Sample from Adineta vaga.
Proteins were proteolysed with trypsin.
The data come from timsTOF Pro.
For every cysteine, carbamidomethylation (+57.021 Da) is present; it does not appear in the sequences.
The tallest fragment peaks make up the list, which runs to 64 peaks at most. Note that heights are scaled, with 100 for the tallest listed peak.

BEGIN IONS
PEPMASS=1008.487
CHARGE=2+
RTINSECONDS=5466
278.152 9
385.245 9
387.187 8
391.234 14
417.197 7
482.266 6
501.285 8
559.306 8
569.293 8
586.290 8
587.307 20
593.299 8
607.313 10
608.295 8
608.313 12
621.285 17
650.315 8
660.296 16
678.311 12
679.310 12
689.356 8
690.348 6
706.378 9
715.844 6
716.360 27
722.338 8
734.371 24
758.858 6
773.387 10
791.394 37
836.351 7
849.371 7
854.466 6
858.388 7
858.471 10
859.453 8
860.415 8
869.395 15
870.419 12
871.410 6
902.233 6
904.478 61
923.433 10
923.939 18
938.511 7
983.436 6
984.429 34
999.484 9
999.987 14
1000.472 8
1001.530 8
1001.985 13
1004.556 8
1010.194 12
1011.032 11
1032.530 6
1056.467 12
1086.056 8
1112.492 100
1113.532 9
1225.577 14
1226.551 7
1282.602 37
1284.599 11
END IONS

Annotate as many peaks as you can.
278.152 y2 +MK | 391.234 y3 +I | 607.313 y5 +SE | 722.338 y6 +D | 984.429 y8 +DF | 1112.492 y10 +GA | 1225.577 y11 +I | 1282.602 y12 +G | 758.858 y14^2+ +SF | 923.433 y17^2+ +ITD | 385.245 b4 | 587.307 b6 +DS | 734.371 b7 +F | 791.394 b8 +G | 904.478 b9 +I | 1032.530 b11 +GA | 482.266 b5-H2O | 569.293 b6-H2O | 716.360 b7-H2O | 773.387 b8-H2O | 559.306 a6 | 706.378 a7 | 999.484 parent-H2O^2+ | 417.197 internal ITDS | 923.939 y17^2+ isotope | 999.987 parent-H2O^2+ isotope

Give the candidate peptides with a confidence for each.
GIITDSFGIGADFDSEIMK - 99%